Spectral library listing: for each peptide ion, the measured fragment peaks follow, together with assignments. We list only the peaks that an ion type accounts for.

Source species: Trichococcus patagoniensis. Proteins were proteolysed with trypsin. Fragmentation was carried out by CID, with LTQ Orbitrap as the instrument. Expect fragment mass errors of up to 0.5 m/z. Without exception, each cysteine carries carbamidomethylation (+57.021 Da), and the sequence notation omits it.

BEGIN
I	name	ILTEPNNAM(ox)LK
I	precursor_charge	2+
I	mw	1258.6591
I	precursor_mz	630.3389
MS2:
226.92 -- 3 "b2",
402.20 -- 10 "y7^2+",
407.12 -- 5 "y3",
439.07 -- 9 "b4-H2O",
457.13 -- 11 "b4",
478.02 -- 3 "y4",
517.10 -- 16 "y9^2+",
573.68 -- 9 "y10^2+",
621.17 -- 100 "precursor-H2O^2+",
706.28 -- 3 "y6",
803.40 -- 68 "y7",
853.19 -- 2 "b8",
932.28 -- 14 "y8",
1033.29 -- 45 "y9"
END
Probability correct: 0.99

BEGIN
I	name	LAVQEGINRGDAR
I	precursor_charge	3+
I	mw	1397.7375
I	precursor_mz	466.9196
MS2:
184.79 -- 8 "b2",
405.57 -- 21 "y11^3+",
411.92 -- 6 "b4",
429.78 -- 13 "y8^2+",
494.33 -- 14 "y9^2+",
519.70 -- 3 "b10^2+",
558.42 -- 48 "y10^2+",
577.20 -- 15 "b11^2+",
607.84 -- 100 "y11^2+",
643.42 -- 17 "y12^2+"
END
Probability correct: 0.99

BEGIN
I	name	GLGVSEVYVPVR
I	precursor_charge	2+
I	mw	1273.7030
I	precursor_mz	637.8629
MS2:
371.37 -- 84 "y3",
470.28 -- 59 "y4",
543.20 -- 40 "b6",
624.21 -- 30 "b7-H2O",
628.85 -- 44 "precursor-H2O^2+",
732.45 -- 39 "y6",
948.11 -- 100 "y8",
1104.73 -- 15 "y10"
END
Probability correct: 0.99

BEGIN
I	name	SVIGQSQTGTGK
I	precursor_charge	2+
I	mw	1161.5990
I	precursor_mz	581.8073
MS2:
186.92 -- 10 "b2",
463.14 -- 7 "y5",
479.80 -- 21 "y10-H2O^2+",
485.00 -- 7 "b5",
488.64 -- 100 "y10^2+",
555.21 -- 11 "b6-NH3",
572.07 -- 55 "b6",
572.85 -- 100 "precursor-H2O^2+",
660.21 -- 4 "y7-H2O",
678.11 -- 29 "y7",
801.28 -- 5 "b8",
806.19 -- 13 "y8",
840.27 -- 5 "b9-H2O",
863.34 -- 60 "y9",
958.26 -- 4 "y10-H2O",
976.30 -- 23 "y10"
END
Probability correct: 0.99

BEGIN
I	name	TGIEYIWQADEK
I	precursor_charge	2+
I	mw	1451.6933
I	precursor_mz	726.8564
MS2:
390.83 -- 18 "y3",
461.94 -- 27 "y4",
564.12 -- 15 "b5",
572.99 -- 5 "y5-NH3",
590.06 -- 39 "y5",
591.12 -- 19 "y5 iso1",
676.95 -- 66 "b6",
678.01 -- 30 "b6 iso1",
717.66 -- 10 "precursor-H2O^2+",
718.45 -- 17 "precursor-NH3^2+",
776.30 -- 100 "y6",
777.29 -- 22 "y6 iso1",
863.18 -- 28 "b7",
889.25 -- 34 "y7",
991.11 -- 17 "b8",
1044.41 -- 7 "b9-H2O",
1045.48 -- 5 "b9-H2O iso1",
1052.11 -- 85 "y8",
1053.06 -- 15 "y8 iso1",
1181.23 -- 29 "y9",
1182.40 -- 7 "y9 iso1",
1306.41 -- 11 "b11"
END
Probability correct: 0.99